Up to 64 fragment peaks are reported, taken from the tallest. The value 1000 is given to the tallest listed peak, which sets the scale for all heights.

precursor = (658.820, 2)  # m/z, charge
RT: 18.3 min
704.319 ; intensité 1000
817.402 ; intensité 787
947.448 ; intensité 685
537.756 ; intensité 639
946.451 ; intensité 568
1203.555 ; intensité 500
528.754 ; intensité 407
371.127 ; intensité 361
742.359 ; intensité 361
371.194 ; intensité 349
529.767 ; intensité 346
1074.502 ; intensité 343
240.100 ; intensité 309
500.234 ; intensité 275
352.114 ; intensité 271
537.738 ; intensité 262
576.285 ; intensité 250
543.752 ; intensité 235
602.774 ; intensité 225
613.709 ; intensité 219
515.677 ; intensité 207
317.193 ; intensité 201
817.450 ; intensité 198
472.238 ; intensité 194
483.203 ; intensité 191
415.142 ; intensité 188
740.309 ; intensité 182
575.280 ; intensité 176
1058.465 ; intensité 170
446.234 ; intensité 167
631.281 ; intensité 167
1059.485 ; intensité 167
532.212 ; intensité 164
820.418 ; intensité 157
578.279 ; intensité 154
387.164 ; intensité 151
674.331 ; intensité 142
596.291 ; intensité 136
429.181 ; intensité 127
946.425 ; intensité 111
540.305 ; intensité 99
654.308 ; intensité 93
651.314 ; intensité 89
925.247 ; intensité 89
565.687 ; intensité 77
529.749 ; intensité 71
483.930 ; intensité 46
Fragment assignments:
317.193: y3
371.194: b3
446.234: y4
472.238: a4
483.203: b4-NH3
500.234: b4
528.754: y9-H2O++
537.756: y9++
575.280: y5
596.291: b5-NH3
704.319: y6
742.359: b6
817.402: y7
946.451: y8
1074.502: y9
1203.555: y10
Peptide: IEQEIEEEAAR - 99%
Theoretical neutral mass: 1315.6256 Da; Cleavages seen: 8 of 10; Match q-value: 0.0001; From protein: Cell division protein FtsL (ftsL, A0A0H3CB25); Protein's organism: Caulobacter vibrioides

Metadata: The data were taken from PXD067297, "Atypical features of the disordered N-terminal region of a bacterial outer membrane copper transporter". The sample derives from Caulobacter vibrioides NA1000. Conditions of this sample: strain: NA1000; medium: PYE. Peptides were produced with trypsin as the protease. The instrument was timsTOF Pro.